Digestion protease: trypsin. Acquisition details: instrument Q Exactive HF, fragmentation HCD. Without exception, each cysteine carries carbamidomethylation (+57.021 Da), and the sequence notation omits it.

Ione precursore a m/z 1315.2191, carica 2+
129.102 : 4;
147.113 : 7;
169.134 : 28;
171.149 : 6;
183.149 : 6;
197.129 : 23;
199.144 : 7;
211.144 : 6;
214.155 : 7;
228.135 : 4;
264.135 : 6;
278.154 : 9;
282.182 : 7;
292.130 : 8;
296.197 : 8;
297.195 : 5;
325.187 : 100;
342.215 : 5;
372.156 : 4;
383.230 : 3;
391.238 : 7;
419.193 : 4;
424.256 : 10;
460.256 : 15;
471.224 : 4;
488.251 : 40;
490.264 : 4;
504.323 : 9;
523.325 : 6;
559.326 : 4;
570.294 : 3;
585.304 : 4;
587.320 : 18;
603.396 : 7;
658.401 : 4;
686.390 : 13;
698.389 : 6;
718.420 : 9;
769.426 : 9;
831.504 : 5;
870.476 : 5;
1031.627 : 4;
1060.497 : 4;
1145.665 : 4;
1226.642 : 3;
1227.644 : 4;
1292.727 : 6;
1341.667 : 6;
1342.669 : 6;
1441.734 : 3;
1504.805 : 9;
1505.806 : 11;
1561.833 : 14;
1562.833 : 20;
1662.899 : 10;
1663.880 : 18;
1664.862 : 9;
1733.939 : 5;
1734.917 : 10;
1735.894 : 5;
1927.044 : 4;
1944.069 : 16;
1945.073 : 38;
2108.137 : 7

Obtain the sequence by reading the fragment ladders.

Neutral precursor mass: 2628.424 Da, from m/z 1315.2191 at charge 2+.

y ions read from the C-terminal end; the starting point is water plus a proton (19.018):
y1 147.113: +128.095 = K
y2 278.154: +131.041 = M
y3 391.238: +113.084 = L/I
y4 504.323: +113.085 = L/I
y5 603.396: +99.073 = V
y6 718.420: +115.024 = D
y7 831.504: +113.084 = L/I
y9 1031.627: +200.123 = a mass that would fit L/I + S, or T + V
y10 1145.665: +114.038 = N
y11 1292.727: +147.062 = F
y13 1504.805: +212.078 = a mass that would fit D + P
y14 1561.833: +57.028 = G
y15 1662.899: +101.066 = T
y16 1733.939: +71.040 = A
y18 1944.069: +210.130 = a mass that would fit L/I + P
Subtracting the last y ion from MH+: 685.36 = residues not identified by this step

b ions, from the N-terminus, starting at a proton (1.007):
b2 199.144: +198.137 = maybe V + V
b3 296.197: +97.053 = P
b5 523.325: +227.128 = a mass that would fit A + R, or L/I + N, or Q + V
b6 686.390: +163.065 = Y

Putting the steps together: [198.137]P[227.128]Y[210.130]ATG[212.078]FN[200.123]LDVLLMK. This is not a full sequence. Mass does not tell L from I, so L stands for either.

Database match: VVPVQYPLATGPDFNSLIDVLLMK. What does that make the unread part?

198.137 Da is VV, whose residues add up to 198.137.
227.128 Da is VQ, whose residues add up to 227.127.
210.130 Da is PL, whose residues add up to 210.137.
212.078 Da is PD, whose residues add up to 212.080.
200.123 Da is SL, whose residues add up to 200.116.
The whole peptide comes to 2628.424 Da, against 2628.424 measured.

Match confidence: near certain, 99%
Fragment matches:
* 129.102 = y1-H2O
* 147.113 = y1
* 171.149 = a2
* 199.144 = b2
* 278.154 = y2
* 282.182 = internal PLA
* 296.197 = b3
* 325.187 = internal PVQ
* 383.230 = internal PLAT
* 391.238 = y3
* 424.256 = internal VPVQ
* 488.251 = internal PVQY
* 504.323 = y4
* 523.325 = b5
* 585.304 = internal PVQYP
* 603.396 = y5
* 686.390 = b6
* 698.389 = internal PVQYPL
* 718.420 = y6
* 831.504 = y7
* 1031.627 = y9
* 1145.665 = y10
* 1292.727 = y11
* 1504.805 = y13
* 1505.806 = y13 iso1
* 1561.833 = y14
* 1562.833 = y14 iso1
* 1662.899 = y15
* 1733.939 = y16
* 1927.044 = y18-NH3
* 1944.069 = y18
* 2108.137 = b20-H2O